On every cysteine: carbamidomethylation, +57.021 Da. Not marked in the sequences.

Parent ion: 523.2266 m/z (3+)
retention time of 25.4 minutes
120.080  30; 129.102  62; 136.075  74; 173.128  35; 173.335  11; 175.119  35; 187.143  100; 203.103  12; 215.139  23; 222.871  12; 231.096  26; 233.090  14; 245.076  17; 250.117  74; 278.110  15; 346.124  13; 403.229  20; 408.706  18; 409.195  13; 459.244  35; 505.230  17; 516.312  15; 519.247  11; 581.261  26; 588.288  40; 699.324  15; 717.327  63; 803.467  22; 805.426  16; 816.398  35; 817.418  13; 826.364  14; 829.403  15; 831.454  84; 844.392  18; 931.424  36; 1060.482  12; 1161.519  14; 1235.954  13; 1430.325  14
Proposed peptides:
* NYETEDVEEFHR (very high)
Mods: none
Formula: C67H94N18O26
Monoisotopic mass: 1566.6587 Da
Error: -0.4 ppm
Explained intensity: 54%
Bond coverage: 9 of 11
Measured neutral mass: 1566.658 Da
Peptide ends: one end was not made by the enzyme
Fragment matches:
| m/z | ion |
|---|---|
| 175.119 | y1 |
| 459.244 | y3 |
| 588.288 | y4 |
| 717.327 | y5 |
| 816.398 | y6 |
| 408.706 | y6^2 |
| 931.424 | y7 |
| 1060.482 | y8 |
| 1161.519 | y9 |
| 581.261 | y9^2 |
| 278.110 | b2 |
| 699.324 | y5-18 |
| 250.117 | a2 |
| 203.103 | internal-ET-28 |
| 231.096 | internal-ET |
| 245.076 | internal-ED |
| 346.124 | internal-TED |
| 505.230 | internal-VEEF |
| 120.080 | imm F |
| 136.075 | imm Y |

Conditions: organism=Caenorhabditis elegans. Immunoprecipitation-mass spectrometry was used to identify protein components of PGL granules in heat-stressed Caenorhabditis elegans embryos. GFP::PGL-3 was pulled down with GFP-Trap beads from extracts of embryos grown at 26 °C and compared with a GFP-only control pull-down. Experimental condition: material: embryos; treatment: heat stress (26 °C); extract: GFP-Trap immunoprecipitation. Peptides were generated by digestion with trypsin. Acquisition details: instrument Orbitrap Exploris 480, fragmentation HCD.